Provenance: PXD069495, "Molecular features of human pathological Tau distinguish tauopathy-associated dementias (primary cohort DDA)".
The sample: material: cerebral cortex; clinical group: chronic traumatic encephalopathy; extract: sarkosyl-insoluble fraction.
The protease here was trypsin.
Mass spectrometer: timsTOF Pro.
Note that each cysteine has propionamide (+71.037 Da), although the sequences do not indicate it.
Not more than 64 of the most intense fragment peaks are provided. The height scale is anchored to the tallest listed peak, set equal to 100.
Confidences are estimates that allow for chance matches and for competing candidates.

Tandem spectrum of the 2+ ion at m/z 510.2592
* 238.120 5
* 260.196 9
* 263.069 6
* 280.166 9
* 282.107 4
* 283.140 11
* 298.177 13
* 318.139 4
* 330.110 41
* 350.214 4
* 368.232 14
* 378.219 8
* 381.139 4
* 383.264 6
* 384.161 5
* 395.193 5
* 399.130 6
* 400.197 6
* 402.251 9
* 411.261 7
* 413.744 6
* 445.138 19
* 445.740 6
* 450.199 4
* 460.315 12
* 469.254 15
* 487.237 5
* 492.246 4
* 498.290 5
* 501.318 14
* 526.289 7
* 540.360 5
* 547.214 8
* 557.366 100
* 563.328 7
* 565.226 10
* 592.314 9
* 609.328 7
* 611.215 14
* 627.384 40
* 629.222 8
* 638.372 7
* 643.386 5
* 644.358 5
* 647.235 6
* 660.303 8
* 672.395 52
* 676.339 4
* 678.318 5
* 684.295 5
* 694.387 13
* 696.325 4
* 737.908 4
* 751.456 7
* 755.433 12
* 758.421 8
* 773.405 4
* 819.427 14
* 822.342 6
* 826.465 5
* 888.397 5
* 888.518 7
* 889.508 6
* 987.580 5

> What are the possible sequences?
EAM[Oxidation]DPSILK (prob. 0.99)

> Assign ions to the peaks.
260.196 = y2 | 280.166 = int. PSI-18 | 298.177 = int. PSI | 330.110 = b3-18 | 411.261 = int. PSIL | 445.138 = b4-18 | 445.740 = y8^2 | 460.315 = y4 | 557.366 = y5 | 629.222 = b6-18 | 647.235 = b6 | 672.395 = y6 | 696.325 = b7-64 | 755.433 = y7-64 | 819.427 = y7 | 826.465 = y8-64

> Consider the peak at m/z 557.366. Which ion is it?
The identity of the m/z 557.366 peak is y5: the last 5 residues (PSILK), charge 1+.

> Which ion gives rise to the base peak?
At m/z 557.366: y5, corresponding to the last 5 residues (PSILK), charge 1+.

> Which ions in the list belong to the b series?
b6.